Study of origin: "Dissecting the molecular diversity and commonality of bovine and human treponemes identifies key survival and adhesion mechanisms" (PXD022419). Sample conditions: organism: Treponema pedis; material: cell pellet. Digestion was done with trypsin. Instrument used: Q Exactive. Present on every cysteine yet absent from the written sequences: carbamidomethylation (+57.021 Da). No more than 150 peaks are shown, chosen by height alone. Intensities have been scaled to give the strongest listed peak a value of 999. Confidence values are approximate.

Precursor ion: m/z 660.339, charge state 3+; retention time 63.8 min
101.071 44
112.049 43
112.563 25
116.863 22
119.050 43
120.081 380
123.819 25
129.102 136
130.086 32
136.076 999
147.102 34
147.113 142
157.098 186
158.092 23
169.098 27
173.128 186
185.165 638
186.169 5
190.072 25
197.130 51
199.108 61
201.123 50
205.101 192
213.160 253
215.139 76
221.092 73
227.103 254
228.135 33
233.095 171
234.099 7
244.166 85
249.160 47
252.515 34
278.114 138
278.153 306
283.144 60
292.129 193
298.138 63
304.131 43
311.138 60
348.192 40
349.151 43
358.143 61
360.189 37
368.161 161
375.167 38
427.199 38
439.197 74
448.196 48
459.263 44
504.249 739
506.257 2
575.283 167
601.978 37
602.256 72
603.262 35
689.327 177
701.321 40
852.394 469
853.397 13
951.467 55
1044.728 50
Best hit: IVFYGAYITVYNAPEMK [99%]
Monoisotopic mass: 1977.9910 Da | Matched intensity: 80% | Bonds covered: 8 of 16 | Protein: Major outer sheath protein (TPE_2758, S5ZXI9) | Precursor neutral mass: 1977.995 Da
Fragment annotation:
- y1, 147.113
- y2, 278.153
- y4, 504.249
- y5, 575.283
- y6, 689.327
- y7, 852.394
- y8, 951.467
- b2, 213.160
- y1-H2O, 129.102
- y1-NH3, 130.086
- a2, 185.165
- int(AP), 169.098
- int(TV-CO), 173.128
- int(IT-H2O), 197.130
- int(PE-CO), 199.108
- int(TV), 201.123
- int(IT), 215.139
- int(YG), 221.092
- int(PE), 227.103
- int(YN), 278.114
- int(FY-CO), 283.144
- int(YGA), 292.129
- int(APE), 298.138
- int(FY), 311.138
- int(AYI), 348.192
- int(YNA), 349.151
- int(PEM), 358.143
- int(FYG), 368.161
- int(FYGA), 439.197
- immonium F, 120.081
- immonium Y, 136.076
- a2 M+1, 186.169
- y7 M+1, 853.397